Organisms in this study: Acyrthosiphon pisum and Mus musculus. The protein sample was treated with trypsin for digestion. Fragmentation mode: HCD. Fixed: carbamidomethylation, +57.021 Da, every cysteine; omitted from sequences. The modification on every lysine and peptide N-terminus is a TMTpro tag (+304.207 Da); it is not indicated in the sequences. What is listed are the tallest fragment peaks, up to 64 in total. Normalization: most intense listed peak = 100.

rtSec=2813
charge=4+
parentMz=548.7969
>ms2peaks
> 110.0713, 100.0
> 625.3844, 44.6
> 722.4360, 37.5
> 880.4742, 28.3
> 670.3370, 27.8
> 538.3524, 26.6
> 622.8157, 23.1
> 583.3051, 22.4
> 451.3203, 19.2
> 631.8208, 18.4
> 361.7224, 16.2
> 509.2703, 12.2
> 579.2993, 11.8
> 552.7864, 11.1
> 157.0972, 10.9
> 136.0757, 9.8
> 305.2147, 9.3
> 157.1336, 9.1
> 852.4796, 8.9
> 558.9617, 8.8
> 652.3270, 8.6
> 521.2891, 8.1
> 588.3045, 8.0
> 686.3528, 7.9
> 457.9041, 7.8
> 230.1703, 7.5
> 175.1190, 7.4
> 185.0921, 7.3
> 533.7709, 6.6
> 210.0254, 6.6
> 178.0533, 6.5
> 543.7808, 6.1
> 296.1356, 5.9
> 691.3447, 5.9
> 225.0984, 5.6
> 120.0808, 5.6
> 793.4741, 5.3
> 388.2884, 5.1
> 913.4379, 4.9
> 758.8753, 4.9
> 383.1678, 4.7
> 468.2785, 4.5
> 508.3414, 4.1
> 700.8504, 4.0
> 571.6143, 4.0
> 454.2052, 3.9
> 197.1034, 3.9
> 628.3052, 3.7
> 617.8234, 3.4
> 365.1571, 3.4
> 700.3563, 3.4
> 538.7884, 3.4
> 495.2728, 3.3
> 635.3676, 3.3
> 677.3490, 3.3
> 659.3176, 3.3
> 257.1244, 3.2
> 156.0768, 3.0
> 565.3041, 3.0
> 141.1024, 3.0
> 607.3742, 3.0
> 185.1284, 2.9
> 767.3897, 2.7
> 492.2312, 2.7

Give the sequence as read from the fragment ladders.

Charge 4+ and m/z 548.7969 put the neutral mass of the precursor at 2191.158 Da.

y ions, from the C-terminus, starting at water plus a proton (19.018):
y1 451.3203: +432.3025 = K(+304.21)
y2 538.3524: +87.0321 = S
y3 625.3844: +87.0320 = S
y4 722.4360: +97.0516 = P
y5 793.4741: +71.0381 = A
Gap between the last y ion and the whole peptide (MH+): 1398.69 = an unassigned stretch

Stepping through the b ions from the N-terminus, beginning from a proton (1.007):
b1 468.2785: +467.2712 = Y with the terminal +304.21
b2 583.3051: +115.0266 = D
b3 670.3370: +87.0319 = S
b4 767.3897: +97.0527 = P
b5 880.4742: +113.0845 = L/I

Joining the ladders at b 880.4742 and y 793.4741: 519.22 = an unassigned stretch

These singly charged ions give only part of the sequence: YDSPL<gap 519.22>APSSK. Leu and Ile weigh the same, so both are written L.

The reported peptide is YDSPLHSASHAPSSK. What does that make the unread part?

Gap 519.22 -> HSASH (519.219)
Total: 2191.152 Da calculated, 2191.158 Da from the precursor.

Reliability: near certain
Fragment ions:
451.3203,y1
538.3524,y2
625.3844,y3
722.4360,y4
361.7224,y4^2+
793.4741,y5
468.2785,b1
583.3051,b2
670.3370,b3
767.3897,b4
880.4742,b5
509.2703,b6^2+
552.7864,b7^2+
588.3045,b8^2+
631.8208,b9^2+
700.3563,b10^2+
607.3742,y3-H2O
652.3270,b3-H2O
543.7808,b7-H2O^2+
579.2993,b8-H2O^2+
622.8157,b9-H2O^2+
691.3447,b10-H2O^2+
852.4796,a5
157.0972,int SP-CO
185.0921,int SP
197.1034,int HS-CO
225.0984,int HS
296.1356,int HSA
383.1678,int HSAS
110.0713,immonium H
136.0757,immonium Y
305.2147,intact tag